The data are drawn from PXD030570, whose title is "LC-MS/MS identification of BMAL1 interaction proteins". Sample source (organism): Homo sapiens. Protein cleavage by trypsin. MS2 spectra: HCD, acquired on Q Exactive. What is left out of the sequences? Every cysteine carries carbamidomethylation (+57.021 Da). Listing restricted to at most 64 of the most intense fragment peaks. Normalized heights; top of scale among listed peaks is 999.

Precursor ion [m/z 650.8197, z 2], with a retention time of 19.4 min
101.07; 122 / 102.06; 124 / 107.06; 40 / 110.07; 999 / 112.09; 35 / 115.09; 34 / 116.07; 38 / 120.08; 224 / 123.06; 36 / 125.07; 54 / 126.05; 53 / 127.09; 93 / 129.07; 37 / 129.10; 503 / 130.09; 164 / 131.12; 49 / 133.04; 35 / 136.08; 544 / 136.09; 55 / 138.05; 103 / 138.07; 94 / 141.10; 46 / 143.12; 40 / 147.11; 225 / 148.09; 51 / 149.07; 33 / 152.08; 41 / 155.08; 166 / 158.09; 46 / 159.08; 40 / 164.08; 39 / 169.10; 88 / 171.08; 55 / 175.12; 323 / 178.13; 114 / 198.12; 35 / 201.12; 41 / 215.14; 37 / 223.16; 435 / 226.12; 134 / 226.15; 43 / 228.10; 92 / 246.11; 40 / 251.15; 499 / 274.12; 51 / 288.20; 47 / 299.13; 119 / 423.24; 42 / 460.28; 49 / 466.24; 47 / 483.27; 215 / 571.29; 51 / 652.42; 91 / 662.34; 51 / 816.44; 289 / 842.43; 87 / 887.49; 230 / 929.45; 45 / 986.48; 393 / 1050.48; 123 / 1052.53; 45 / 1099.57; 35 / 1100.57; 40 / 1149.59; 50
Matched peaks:
175.12,y1
460.28,y4
662.34,y6
1050.48,y10
251.15,b2
158.09,y1-NH3
842.43,y8-CH4SO
986.48,y10-CH4SO
1099.57,y11-CH4SO
223.16,a2
110.07,H immonium
112.09,R-NH3 immonium
1100.57,y11-CH4SO+i
Proposed peptide: HLGSPM(+15.99)SDVVSR (fairly confident)
Molecular formula: C53H89N17O19S
Share of listed intensity explained: 38%
Cleavages seen: 4 of 11
From protein: IQ calmodulin-binding motif-containing protein 1 (IQCB1, Q15051)
Observed mass: 1299.625 Da